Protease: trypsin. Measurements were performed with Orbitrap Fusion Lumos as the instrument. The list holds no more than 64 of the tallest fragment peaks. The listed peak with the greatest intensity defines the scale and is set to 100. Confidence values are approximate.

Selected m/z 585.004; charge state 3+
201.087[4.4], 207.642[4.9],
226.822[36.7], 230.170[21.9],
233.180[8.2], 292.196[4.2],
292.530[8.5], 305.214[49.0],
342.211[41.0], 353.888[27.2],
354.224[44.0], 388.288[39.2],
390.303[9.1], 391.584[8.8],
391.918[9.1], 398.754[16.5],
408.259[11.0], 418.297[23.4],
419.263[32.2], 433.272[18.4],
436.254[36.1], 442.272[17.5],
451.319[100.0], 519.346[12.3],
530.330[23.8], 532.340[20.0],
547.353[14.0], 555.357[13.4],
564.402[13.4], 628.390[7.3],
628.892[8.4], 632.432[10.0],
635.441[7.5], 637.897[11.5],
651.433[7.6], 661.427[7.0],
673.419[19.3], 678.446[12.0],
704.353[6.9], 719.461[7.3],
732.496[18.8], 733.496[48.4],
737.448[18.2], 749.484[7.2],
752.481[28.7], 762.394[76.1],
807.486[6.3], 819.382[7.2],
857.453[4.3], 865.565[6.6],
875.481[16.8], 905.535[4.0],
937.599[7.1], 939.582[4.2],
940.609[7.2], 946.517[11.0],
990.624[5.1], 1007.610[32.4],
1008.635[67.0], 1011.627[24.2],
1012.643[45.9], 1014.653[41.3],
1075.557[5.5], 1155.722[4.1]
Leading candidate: [+304.2071]-QVN[+0.9840]DIAENIK[+304.2071] (95%)
Molecular formula: C64[13C]14H131N15[15N]4O25; Intensity explained: 26%; Bond coverage: 8 of 9
Marked peaks:
305.214 intact tag
433.272 b1
451.319 y1
532.340 b2
564.402 y2
678.446 y3
762.394 b4
807.486 y4
875.481 b5
946.517 b6
1075.557 b7